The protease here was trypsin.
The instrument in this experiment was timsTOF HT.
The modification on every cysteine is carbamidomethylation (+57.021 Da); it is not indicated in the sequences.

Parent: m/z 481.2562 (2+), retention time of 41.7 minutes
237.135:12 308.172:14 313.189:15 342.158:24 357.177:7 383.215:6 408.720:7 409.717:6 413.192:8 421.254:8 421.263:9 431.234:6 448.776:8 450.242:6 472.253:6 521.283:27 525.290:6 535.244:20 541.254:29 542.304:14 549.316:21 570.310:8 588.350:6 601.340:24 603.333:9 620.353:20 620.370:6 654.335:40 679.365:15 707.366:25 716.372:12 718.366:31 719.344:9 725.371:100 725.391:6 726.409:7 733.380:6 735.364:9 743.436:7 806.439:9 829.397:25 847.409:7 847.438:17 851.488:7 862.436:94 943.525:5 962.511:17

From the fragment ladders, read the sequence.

Charge 2+ and m/z 481.2562 put the neutral mass of the precursor at 960.498 Da.

y-ion ladder, read starting at the C-terminus, from H2O plus a proton (19.018):
y2 342.158: +323.140 = a gap that may be H + W (this step gives no order)
y3 413.192: +71.034 = A
y? 541.254: +128.062 = a gap that may be Q, or A + G (this step gives no order)
y? 654.335: +113.081 = L/I
y? 725.371: +71.036 = A
y? 862.436: +137.065 = H
Interval from the last y ion to the full peptide (MH+): 99.07 = V

b ladder (N-terminus first), start = proton (1.007):
b2 237.135: +236.128 = a gap that may be H + V (this step gives no order)
b3 308.172: +71.037 = A
b4 421.254: +113.082 = L/I
b? 549.316: +128.062 = a gap that may be Q, or A + G (this step gives no order)
b? 620.353: +71.037 = A
b? 806.439: +186.086 = W
From the last b ion to the whole peptide (MH+ - H2O): 137.06 = H

From these steps alone: VHAL<gap 128.062>AWH. L stands for leucine or isoleucine, which have the same mass.

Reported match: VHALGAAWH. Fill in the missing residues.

128.062 Da is GA, whose residues add up to 128.059.
The whole peptide comes to 960.493 Da, against 960.498 measured.

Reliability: confident, 99%
Peak annotations: 237.135 b(2) | 308.172 b(3) | 313.189 int. ALGA | 342.158 y(2) | 413.192 y(3) | 421.254 b(4) | 472.253 precursor-H2O^2 | 541.254 y(5) | 549.316 b(6) | 620.353 b(7) | 654.335 y(6) | 725.371 y(7) | 806.439 b(8) | 862.436 y(8)